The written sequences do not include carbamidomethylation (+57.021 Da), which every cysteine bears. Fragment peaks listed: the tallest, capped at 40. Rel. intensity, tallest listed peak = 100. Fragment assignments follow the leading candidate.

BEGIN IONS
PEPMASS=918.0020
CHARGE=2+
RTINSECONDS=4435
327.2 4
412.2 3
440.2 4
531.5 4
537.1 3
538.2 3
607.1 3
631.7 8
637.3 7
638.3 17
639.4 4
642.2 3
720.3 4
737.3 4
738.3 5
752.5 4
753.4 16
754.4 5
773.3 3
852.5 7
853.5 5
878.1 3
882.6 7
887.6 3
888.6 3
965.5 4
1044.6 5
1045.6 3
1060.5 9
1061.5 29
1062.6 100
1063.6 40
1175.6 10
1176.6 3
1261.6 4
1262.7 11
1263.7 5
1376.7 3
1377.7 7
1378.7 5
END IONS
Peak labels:
y5 638.3
y6 753.4
y7 852.5
y9 1062.6
y10 1175.6
y11 1262.7
y12 1377.7
b7 773.3
y9-H2O 1044.6
b3-H2O 327.2
b4-H2O 440.2
b6-H2O 642.2
y5 iso1 639.4
y6 iso1 754.4
y9 iso1 1063.6
y10 iso1 1176.6
y11 iso1 1263.7
y12 iso1 1378.7
Peptide: ETNLDSLPLVDTHSK[+4.0251]R[+6.0201] (very high)
Modified residues: a SILAC label on K15 and a heavy SILAC label on R16
Mass error: +3.5 ppm
Explained intensity: 68%
Bonds covered: 7 of 15
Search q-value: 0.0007
From protein: Vimentin (VIM, P08670)
Position in protein: 425-440
Precursor neutral mass: 1833.989 Da

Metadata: Source organism: Homo sapiens. The sample: strain: RPE-1; material: cell lysate; extract: GFP nanotrap immunoprecipitation; silac channels: GFP (light), GFP-SNX3 (medium), GFP-SNX12 (heavy). The peptides result from digestion with trypsin. Which instrument and fragmentation? LTQ Orbitrap Velos and CID. Fragment tolerance: 0.5 m/z.